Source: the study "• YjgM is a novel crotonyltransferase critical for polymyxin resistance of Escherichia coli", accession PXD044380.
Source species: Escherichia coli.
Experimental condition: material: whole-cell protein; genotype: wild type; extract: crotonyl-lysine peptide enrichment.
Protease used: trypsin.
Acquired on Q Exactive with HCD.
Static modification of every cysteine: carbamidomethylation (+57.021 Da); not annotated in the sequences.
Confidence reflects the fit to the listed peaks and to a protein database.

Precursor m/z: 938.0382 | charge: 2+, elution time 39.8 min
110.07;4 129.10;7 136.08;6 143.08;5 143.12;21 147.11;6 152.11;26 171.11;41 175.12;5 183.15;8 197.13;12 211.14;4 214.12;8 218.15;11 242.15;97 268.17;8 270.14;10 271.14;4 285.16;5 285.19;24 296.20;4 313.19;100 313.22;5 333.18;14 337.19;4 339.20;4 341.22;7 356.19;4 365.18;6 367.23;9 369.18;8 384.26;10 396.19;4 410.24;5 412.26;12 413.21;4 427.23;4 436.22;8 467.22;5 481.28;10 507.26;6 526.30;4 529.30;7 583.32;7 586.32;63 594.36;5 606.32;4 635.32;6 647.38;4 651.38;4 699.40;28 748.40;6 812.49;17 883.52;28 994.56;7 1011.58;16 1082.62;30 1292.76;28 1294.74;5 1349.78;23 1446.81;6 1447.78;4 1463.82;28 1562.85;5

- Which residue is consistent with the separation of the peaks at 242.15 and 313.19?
  The residue matching the gap of 71.04 is alanine (A), residue mass 71.04.

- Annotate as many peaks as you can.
  y1 at 147.11 | y2 at 218.15 | y3 at 333.18 | y4 at 529.30 | y5 at 586.32 | y6 at 699.40 | y7 at 812.49 | y8 at 883.52 | y9 at 1011.58 | y10 at 1082.62 | y12 at 1292.76 | y13 at 1349.78 | y14 at 1463.82 | b2 at 171.11 | b3 at 242.15 | b4 at 313.19 | b5 at 412.26 | b6 at 526.30 | b7 at 583.32 | y1-H2O at 129.10 | y9-NH3 at 994.56 | y14-NH3 at 1446.81 | a2 at 143.12 | a4 at 285.19 | a5 at 384.26 | internal AA at 143.08 | internal PI-CO at 183.15 | internal PI at 211.14 | internal VN at 214.12 | internal GPI at 268.17 | internal VNG at 271.14 | internal AVN at 285.16 | internal GPIA at 339.20 | internal VAAV at 341.22 | internal AAVN at 356.19 | internal IGK[Crotonyl] at 367.23 | internal GK[Crotonyl]D at 369.18 | internal PIAQ at 410.24 | internal PIAQA at 481.28 | internal PIAQAL at 594.36

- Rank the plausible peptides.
    AVAAVNGPIAQALIGK[Crotonyl]DAK | secure, 99%

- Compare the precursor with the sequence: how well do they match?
  The m/z should be 938.0386 in theory, so the error is -0.4 ppm.

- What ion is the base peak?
  The ion at m/z 313.19 is b4, corresponding to the first 4 residues (AVAA), charge 1+.